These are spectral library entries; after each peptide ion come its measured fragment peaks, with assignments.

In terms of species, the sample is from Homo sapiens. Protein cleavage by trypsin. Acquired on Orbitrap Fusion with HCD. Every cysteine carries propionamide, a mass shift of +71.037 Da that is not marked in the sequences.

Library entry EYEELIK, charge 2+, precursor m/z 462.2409
<pre>
  70.066 (8)
  72.082 (8)
  73.048 (2)
  84.045 (34) = immonium E-H2O
  84.082 (33) = immonium K-NH3
  86.097 (97) = immonium L/I
  101.108 (2) = immonium K
  102.056 (61) = a1+
  104.053 (2)
  107.050 (4)
  110.072 (7)
  120.081 (5)
  129.103 (37) = y1-H2O+
  129.113 (2)
  130.051 (3)
  130.087 (38) = y1-NH3+
  136.076 (75) = immonium Y
  147.113 (69) = y1+
  153.066 (4)
  156.077 (5)
  164.083 (3)
  167.057 (2)
  173.092 (2)
  175.120 (3)
  183.150 (2)
  195.077 (2)
  199.181 (8) = int(LI-CO)
  201.124 (2)
  202.087 (8)
  213.088 (2)
  215.141 (3) = int(EL-CO)
  218.151 (4)
  220.098 (2)
  225.100 (4)
  227.176 (3) = int(LI)
  241.083 (17) = int(EE-H2O)
  242.187 (4) = y2-H2O+
  243.134 (7) = int(EL)
  247.108 (100)
  259.067 (2)
  259.094 (23) = int(EE)
  260.198 (28) = y2+
  265.119 (21) = a2+
  275.103 (14) = b2-H2O+
  293.114 (3) = b2+
  308.162 (2)
  326.173 (2)
  354.168 (6) = int(EEL-H2O)
  359.030 (10)
  372.178 (11) = int(EEL)
  373.282 (13) = y3+
  376.151 (2)
  404.146 (11) = b3-H2O+
  422.156 (3) = b3+
  429.093 (2)
  484.316 (7) = y4-H2O+
  487.183 (2)
  502.324 (14) = y4+
  515.180 (2)
  533.191 (4) = b4-H2O+
  595.348 (4)
  613.358 (9) = y5-H2O+
  631.368 (17) = y5+
  794.425 (2) = y6+
</pre>
How sure: 99%

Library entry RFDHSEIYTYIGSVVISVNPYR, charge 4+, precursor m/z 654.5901
<pre>
  205.895 (10)
  229.543 (10)
  240.098 (15)
  240.134 (15)
  265.119 (11) = int(YT)
  363.542 (14)
  419.207 (23) = b3+
  435.236 (25) = y3+
  443.762 (20)
  443.812 (14)
  532.252 (15) = y4-NH3+
  549.282 (37) = y4+
  566.267 (42) = b9-H2O++
  580.870 (14)
  647.803 (16) = b10-H2O++
  648.353 (13) = y5+
  713.325 (16)
  732.301 (13)
  735.377 (100) = y6+
  741.853 (18) = b12++
  772.336 (25) = b6+
  848.465 (69) = y7+
  885.425 (20) = b7+
  947.536 (37) = y8+
  956.368 (14)
  970.406 (14)
  1048.488 (23) = b8+
  1131.522 (19) = b9-H2O+
  1149.538 (17) = b9+
  1312.606 (22) = b10+
</pre>
How sure: 99%

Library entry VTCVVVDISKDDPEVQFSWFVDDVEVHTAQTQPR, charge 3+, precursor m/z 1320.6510
<pre>
  272.173 (27) = y2+
  274.122 (16) = int(CV)
  308.307 (9)
  315.964 (9)
  326.172 (10) = int(PEV)
  357.161 (38) = b3-H2O+
  363.165 (10) = int(QFS)
  369.216 (78)
  373.195 (11) = int(CVV)
  375.172 (31) = b3+
  444.284 (17)
  444.335 (17)
  460.740 (17) = y8-H2O++
  468.282 (16)
  474.241 (53) = b4+
  501.282 (19) = y4+
  505.353 (10)
  545.313 (10) = a5+
  567.351 (12)
  573.309 (37) = b5+
  629.341 (23) = y5+
  633.838 (15)
  700.378 (29) = y6+
  773.367 (11)
  782.902 (11)
  801.423 (63) = y7+
  873.419 (11)
  878.131 (12)
  938.483 (100) = y8+
  999.451 (11)
  1037.551 (47) = y9+
  1145.573 (13)
  1166.597 (60) = y10+
  1265.665 (34) = y11+
  1290.159 (12)
  1308.163 (16)
  1308.645 (27)
  1345.670 (35) = b12+
  1380.694 (28) = y12+
  1478.691 (18) = y13-NH3+
  1495.719 (52) = y13+
  1530.718 (17) = y26++
  1531.756 (17)
  1594.800 (45) = y14+
  1595.780 (26)
  1694.335 (14) = y29++
  1695.770 (21)
  1741.854 (35) = y15+
  1761.753 (19)
  1762.307 (14)
  1928.922 (16) = b17-NH3+
  2014.993 (20) = y17+
  2015.941 (17) = b18-NH3+
  2290.052 (16)
  3558.342 (17)
</pre>
How sure: 99%